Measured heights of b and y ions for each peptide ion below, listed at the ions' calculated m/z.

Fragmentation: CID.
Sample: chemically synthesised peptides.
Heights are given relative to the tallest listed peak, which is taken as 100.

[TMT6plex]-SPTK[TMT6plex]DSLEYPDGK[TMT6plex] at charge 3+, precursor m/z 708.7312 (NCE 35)
317.202 7 b1
323.192 5 y4^2
376.276 3 y1
404.724 4 y5^2
433.297 61 y2
436.784 3 b4^2
494.297 50 b5^2
525.787 3 y7^2
537.813 10 b6^2
548.324 7 y3
594.355 26 b7^2
626.817 3 y9^2
645.377 69 y4
658.877 100 b8^2
740.408 90 b9^2
788.935 2 b10^2
808.440 21 y5
846.448 67 b11^2
874.959 2 b12^2
904.496 22 y12^2
937.483 6 y6
1050.567 2 y7
1137.599 13 y8
1252.626 1 y9
1316.746 4 b8
1479.810 2 b9

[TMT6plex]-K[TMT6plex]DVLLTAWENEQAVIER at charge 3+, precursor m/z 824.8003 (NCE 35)
294.179 3 y5^2
304.162 5 y2
351.731 32 b2^2
401.265 14 b3^2
417.246 13 y3
457.807 27 b4^2
479.751 5 y8^2
514.349 26 b5^2
516.314 9 y4
544.273 5 y9^2
564.873 39 b6^2
587.351 18 y5
600.392 52 b7^2
637.312 19 y10^2
672.831 3 y11^2
693.431 20 b8^2
702.455 100 b2
715.410 14 y6
723.355 5 y12^2
757.953 46 b9^2
801.523 7 b3
814.974 11 b10^2
836.439 1 y14^2
844.452 8 y7
879.496 25 b11^2
885.973 3 y15^2
914.608 9 b4
943.525 17 b12^2
958.495 31 y8
979.043 21 b13^2
1027.692 10 b5
1028.578 27 b14^2
1085.120 9 b15^2
1087.538 27 y9
1128.739 6 b6
1149.641 12 b16^2
1199.776 8 b7
1273.617 26 y10
1344.654 12 y11
1385.856 2 b8
1445.702 9 y12
1558.786 2 y13
1671.870 1 y14
1770.938 3 y15

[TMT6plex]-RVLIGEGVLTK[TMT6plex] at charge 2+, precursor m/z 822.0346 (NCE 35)
376.276 36 y1
384.768 1 b5^2
386.271 21 b1
449.290 1 b6^2
477.323 43 y2
485.340 7 b2
527.335 5 b8^2
583.877 6 b9^2
590.407 39 y3
598.424 12 b3
634.400 3 b10^2
689.476 7 y4
711.508 19 b4
746.497 100 y5
768.529 13 b5
875.540 9 y6
897.572 84 b6
932.561 56 y7
954.593 9 b7
1045.646 25 y8
1053.662 19 b8
1158.729 23 y9
1166.746 21 b9
1257.798 39 y10
1267.794 18 b10

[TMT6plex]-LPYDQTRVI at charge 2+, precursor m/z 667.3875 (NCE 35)
231.170 3 y2
343.254 47 b1
387.271 1 y3
440.307 1 b2
488.319 2 y4
496.264 2 y8^2
552.306 38 b7^2
601.840 13 b8^2
603.370 9 b3
616.378 66 y5
718.397 66 b4
731.405 4 y6
846.456 7 b5
894.468 2 y7
947.504 3 b6
991.521 100 y8